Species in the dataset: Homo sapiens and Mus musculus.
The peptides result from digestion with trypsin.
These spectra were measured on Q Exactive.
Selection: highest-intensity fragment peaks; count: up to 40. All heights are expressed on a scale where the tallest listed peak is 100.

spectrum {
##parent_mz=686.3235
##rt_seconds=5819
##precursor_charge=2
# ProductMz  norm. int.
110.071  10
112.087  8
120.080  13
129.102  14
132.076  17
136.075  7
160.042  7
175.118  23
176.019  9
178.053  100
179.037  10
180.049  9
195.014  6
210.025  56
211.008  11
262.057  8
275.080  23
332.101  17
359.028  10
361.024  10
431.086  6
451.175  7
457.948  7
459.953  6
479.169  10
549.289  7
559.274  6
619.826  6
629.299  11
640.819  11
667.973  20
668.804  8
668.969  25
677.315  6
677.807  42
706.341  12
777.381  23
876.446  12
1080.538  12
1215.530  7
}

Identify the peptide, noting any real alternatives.
1. NC[+57.0215]GFVAFMNRR, probability 99%

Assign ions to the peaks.
immonium R-NH3: 112.087
immonium F: 120.080
y1: 175.118
b2: 275.080
b3: 332.101
a4: 451.175
b4: 479.169
y9 2+: 549.289
y4-NH3: 559.274
y10 2+: 629.299
p-H2O 2+: 677.315
p-NH3 2+: 677.807
y5-NH3: 706.341
y6-NH3: 777.381
y7-NH3: 876.446
y9-NH3: 1080.538

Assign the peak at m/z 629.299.
The ion at m/z 629.299 is y10 2+, corresponding to the last 10 residues (CGFVAFMNRR), charge 2+.